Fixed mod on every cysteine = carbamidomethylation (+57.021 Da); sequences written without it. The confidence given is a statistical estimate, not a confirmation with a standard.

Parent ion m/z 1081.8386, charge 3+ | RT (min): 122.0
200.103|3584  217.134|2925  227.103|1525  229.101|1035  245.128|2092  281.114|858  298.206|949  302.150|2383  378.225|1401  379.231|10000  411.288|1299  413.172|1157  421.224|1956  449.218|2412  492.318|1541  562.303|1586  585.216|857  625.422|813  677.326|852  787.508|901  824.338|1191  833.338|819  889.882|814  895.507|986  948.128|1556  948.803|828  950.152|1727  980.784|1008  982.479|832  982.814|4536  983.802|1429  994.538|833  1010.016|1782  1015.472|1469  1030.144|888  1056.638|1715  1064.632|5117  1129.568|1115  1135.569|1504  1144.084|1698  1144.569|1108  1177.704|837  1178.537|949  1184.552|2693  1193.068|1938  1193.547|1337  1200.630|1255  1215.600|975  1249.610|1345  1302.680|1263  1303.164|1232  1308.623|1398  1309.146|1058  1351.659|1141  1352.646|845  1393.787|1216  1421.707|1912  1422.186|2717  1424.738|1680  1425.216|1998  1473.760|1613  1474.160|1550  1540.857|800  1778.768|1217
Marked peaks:
  379.231 y3 +PMK[Label:2H(4)]
  492.318 y4 +I
  787.508 y7 +PVV
  1056.638 y10 +PAT
  895.507 y16 2+
  1184.552 y20 2+
  1474.160 y25 2+
  1015.472 y26 3+ +P
  200.103 b2 +AQ
  994.538 y18-H3PO4 2+
  1135.569 y20-H3PO4 2+
  1193.068 y21-H3PO4 2+
  1249.610 y22-H3PO4 2+
  1351.659 y24-H3PO4 2+
  1425.216 y25-H3PO4 2+
  302.150 internal-PFG
  449.218 internal-PFGF
  562.303 internal-PFGFI
  677.326 internal-PFGFID
Call: AQPFGFIDS[Phospho]DT[Phospho]DAEEER[Label:13C(6)]IPATPVVIPMK[Label:2H(4)]
Match probability: 0.80
Alternatives: AQPFGFIDS[Phospho]DTDAEEER[Label:13C(6)]IPAT[Phospho]PVVIPMK[Label:2H(4)], probability 0.10
Protein match: Mediator of DNA damage checkpoint protein 1 (MDC1, Q14676) | Position in protein: 321-348 | Neutral mass: 3242.494 Da

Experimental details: Sampled organism(s): Homo sapiens. Recorded for this sample: strain: Jurkat (CD22BBz CAR clone) co-incubated with NALM6; material: cells; time: 15 min co-incubation; extract: phosphopeptides (TiO2 and Fe-NTA enrichment); fraction: high pH fraction 5. Digested with trypsin. For these measurements the instrument was Q Exactive HF-X and fragmentation was done by HCD.